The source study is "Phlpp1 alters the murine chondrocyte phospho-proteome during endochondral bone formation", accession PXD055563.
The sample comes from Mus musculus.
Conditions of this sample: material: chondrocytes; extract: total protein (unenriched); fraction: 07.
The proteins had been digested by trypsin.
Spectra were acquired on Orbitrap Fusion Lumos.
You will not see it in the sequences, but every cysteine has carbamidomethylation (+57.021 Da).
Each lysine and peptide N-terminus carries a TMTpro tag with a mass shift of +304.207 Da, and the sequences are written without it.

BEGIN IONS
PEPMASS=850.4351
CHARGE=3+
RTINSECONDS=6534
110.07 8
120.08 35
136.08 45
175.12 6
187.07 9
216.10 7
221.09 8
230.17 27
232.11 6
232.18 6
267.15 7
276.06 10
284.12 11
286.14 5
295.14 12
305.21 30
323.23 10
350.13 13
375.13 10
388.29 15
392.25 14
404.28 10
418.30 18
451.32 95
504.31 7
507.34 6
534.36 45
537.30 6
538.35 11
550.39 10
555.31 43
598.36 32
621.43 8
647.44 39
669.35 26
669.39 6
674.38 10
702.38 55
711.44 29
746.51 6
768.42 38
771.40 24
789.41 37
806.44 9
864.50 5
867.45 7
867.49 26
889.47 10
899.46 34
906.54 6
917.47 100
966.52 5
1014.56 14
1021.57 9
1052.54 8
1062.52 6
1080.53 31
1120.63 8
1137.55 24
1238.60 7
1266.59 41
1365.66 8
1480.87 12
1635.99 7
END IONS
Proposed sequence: SYFSQYGEVVDCVIM(ox)K (prob. 0.99)
Modifications: oxidation on M15
Theoretical neutral mass: 2548.2839 Da
Intensity explained: 73%
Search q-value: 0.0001
Protein: DAZ-associated protein 1 (Dazap1, Q9JII5)
Species: Mus musculus
Neutral mass: 2548.283 Da
Stretches of unproven order: V10-V13
Peak assignments: y1 (451.32), y2 (598.36), y3 (711.44), b1 (392.25), b2 (555.31), b3 (702.38), b4 (789.41), b5 (917.47), b6 (1080.53), b7 (1137.55), b8 (1266.59), b9 (1365.66), y2-CH4SO (534.36), y3-CH4SO (647.44), y4-CH4SO (746.51), y5-CH4SO (906.54), y6-CH4SO (1021.57), y7-CH4SO (1120.63), b2-H2O (537.30), b4-H2O (771.40), b5-H2O (899.46), b6-H2O (1062.52), a3 (674.38), a5 (889.47), a6 (1052.54), a8 (1238.60), internal-GE (187.07), internal-SQ (216.10), internal-YG (221.09), internal-DC (276.06), internal-GEV (286.14), internal-YGE (350.13), internal-VDC (375.13), Imm-F (120.08), Imm-Y (136.08), tag ion (305.21)